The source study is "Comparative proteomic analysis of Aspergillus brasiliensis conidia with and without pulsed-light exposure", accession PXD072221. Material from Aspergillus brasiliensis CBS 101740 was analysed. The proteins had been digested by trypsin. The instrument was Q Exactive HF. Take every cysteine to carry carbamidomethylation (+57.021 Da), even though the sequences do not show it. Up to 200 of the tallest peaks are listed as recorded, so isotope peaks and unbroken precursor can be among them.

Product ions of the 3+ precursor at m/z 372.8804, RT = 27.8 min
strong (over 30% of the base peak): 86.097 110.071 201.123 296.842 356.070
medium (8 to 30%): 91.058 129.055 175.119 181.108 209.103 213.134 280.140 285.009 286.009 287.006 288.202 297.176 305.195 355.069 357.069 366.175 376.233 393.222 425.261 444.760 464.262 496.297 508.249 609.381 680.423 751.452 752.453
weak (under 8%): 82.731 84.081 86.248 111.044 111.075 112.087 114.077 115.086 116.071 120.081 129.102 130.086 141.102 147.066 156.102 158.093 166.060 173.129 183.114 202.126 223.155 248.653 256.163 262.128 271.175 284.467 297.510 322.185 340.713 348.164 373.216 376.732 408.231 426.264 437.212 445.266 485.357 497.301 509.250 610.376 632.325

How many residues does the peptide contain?
The peptide has 10 residues.

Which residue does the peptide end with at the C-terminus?
That is arginine (R).

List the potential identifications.
DIHAALAHIR, confident

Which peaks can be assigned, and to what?
Imm-L/I at 86.097; Imm-H at 110.071; Imm-H M+1 at 111.075; Imm-R-NH3 at 112.087; y1-NH3 at 158.093; y1 at 175.119; int. HA-CO at 181.108; a2 at 201.123; a2 M+1 at 202.126; int. HA at 209.103; y3²⁺ at 213.134; y4²⁺ at 248.653; int. AAL at 256.163; y2-NH3 at 271.175; int. HAA at 280.140; y2 at 288.202; y8³⁺ at 296.842; y8³⁺ M+1 at 297.176; y8³⁺ M+2 at 297.510; y5²⁺ at 305.195; int. IHA at 322.185; y6²⁺ at 340.713; b3-H2O at 348.164; b3 at 366.175; y7²⁺ at 376.233; y7²⁺ M+1 at 376.732; int. IHAA at 393.222; y3-NH3 at 408.231; y3 at 425.261; y3 M+1 at 426.264; b4 at 437.212; y8²⁺ at 444.760; y4 at 496.297; y4 M+1 at 497.301; b5 at 508.249; b5 M+1 at 509.250; y5 at 609.381; y6 at 680.423; y7 at 751.452; y7 M+1 at 752.453